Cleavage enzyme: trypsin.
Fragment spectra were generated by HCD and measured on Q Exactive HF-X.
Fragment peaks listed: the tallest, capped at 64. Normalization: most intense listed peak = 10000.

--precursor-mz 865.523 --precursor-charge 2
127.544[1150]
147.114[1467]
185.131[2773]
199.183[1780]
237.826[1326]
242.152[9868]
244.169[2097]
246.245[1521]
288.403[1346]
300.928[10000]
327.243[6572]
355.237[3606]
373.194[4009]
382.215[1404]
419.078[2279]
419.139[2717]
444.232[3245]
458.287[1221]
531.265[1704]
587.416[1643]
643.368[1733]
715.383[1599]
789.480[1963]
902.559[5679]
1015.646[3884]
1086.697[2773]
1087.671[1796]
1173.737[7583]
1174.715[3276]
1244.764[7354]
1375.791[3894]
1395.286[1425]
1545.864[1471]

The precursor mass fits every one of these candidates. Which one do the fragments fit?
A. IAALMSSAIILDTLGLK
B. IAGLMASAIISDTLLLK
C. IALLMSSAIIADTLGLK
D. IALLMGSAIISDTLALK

B (IAGLMASAIISDTLLLK).

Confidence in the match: near certain, 99%
Ion assignments:
| m/z | ion |
|---|---|
| 147.114 | y1 |
| 185.131 | b2 |
| 242.152 | b3 |
| 327.243 | a4 |
| 355.237 | b4 |
| 373.194 | int(AGLM) |
| 587.416 | y5 |
| 715.383 | b8 |
| 789.480 | y7 |
| 902.559 | y8 |
| 1015.646 | y9 |
| 1086.697 | y10 |
| 1173.737 | y11 |
| 1244.764 | y12 |
| 1375.791 | y13 |